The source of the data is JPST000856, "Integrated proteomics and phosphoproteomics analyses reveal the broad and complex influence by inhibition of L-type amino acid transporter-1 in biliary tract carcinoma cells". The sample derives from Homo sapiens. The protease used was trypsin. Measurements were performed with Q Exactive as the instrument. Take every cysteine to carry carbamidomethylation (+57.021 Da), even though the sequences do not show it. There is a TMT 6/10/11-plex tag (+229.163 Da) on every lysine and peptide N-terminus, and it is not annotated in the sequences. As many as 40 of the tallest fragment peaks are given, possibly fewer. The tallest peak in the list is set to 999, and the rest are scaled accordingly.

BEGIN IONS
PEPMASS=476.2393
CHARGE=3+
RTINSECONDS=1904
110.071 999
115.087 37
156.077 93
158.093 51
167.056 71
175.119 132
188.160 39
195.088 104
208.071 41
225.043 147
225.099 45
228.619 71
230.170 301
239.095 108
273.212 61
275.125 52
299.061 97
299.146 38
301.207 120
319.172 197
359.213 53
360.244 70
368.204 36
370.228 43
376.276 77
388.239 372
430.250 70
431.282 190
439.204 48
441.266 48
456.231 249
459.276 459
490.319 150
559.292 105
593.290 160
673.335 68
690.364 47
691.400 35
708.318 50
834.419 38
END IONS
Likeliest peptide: ASAPYN[Deamidated]HHGSR, secure
Formula: C58[13C]4H92N19[15N]O19
Theoretical neutral mass: 1425.6952 Da
Explained intensity: 74%
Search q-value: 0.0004
Protein: Cleavage and polyadenylation specificity factor subunit 7 (CPSF7, Q8N684)
Protein positions: 313-323
Organism: Homo sapiens
Measured neutral mass: 1425.696 Da
Residues whose order the peaks leave open: P4-Y5, G9-S10
Fragment ions:
ion	m/z
y1+	175.119
y3+	319.172
y4+	456.231
y4++	228.619
y5+	593.290
y6+	708.318
b1+	301.207
b2+	388.239
b3+	459.276
b6+	834.419
y1-NH3+	158.093
y4-NH3+	439.204
b2-H2O+	370.228
b3-H2O+	441.266
a1+	273.212
a2+	360.244
a3+	431.282
internal HG	195.088
internal HH	275.125
imm(H)	110.071
whole tag	230.170